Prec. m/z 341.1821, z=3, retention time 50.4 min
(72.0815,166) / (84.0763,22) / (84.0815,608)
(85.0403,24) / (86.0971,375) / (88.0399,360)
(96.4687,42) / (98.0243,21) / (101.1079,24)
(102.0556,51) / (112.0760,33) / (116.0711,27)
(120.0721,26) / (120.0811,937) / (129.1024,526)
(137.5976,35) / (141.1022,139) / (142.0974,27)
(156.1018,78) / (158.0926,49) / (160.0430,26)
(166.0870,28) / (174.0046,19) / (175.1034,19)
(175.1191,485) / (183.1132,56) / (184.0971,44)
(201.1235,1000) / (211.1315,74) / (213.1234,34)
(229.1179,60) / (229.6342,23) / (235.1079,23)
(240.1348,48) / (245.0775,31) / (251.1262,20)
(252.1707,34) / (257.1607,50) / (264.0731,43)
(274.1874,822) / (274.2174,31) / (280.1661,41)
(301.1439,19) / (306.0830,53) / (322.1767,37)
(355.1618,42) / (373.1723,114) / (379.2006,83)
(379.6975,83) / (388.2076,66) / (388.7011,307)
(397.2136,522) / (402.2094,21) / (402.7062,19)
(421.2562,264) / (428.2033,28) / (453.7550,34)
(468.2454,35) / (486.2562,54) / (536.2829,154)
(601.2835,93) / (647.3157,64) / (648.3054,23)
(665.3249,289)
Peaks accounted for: y1+ +R 175.12 | y2+ +V 274.19 | y2++ 137.60 | y3+ +F 421.26 | y3++ 211.13 | y4+ +D 536.28 | y5+ +E 665.32 | y6++ +K 397.21 | y7++ +I 453.76 | b2+ +DI 229.12 | b4+ +KE 486.26 | b5+ +D 601.28 | b5++ 301.14 | y1-NH3+ 158.09 | y2-NH3+ 257.16 | y5-H2O+ 647.32 | y5-NH3+ 648.31 | y6-H2O++ 388.21 | y6-NH3++ 388.70 | b4-H2O+ 468.25 | a1+ 88.04 | a2+ 201.12 | int ED 245.08 | int KED-H2O 355.16 | int KED 373.17 | V immonium 72.08 | K-NH3 immonium 84.08 | L/I immonium 86.10 | K immonium 101.11 | E immonium 102.06 | F immonium 120.08
Putative peptide: DIKEDFVR
Chance of being right: 0.99
Mods: none; Formula: C45H72N12O15; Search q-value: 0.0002; Observed mass: 1020.524 Da

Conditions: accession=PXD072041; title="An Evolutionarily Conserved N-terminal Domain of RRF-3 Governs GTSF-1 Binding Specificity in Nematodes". Organisms in this study: Caenorhabditis briggsae and Pristionchus pacificus. Recorded for this sample: material: whole animals (gravid adults); genotype: wild type; treatment: IgG control (rabbit IgG); time: adult; extract: immunoprecipitation. Proteolysis: trypsin. Tandem mass spectra were obtained on Q Exactive Plus by means of HCD fragmentation.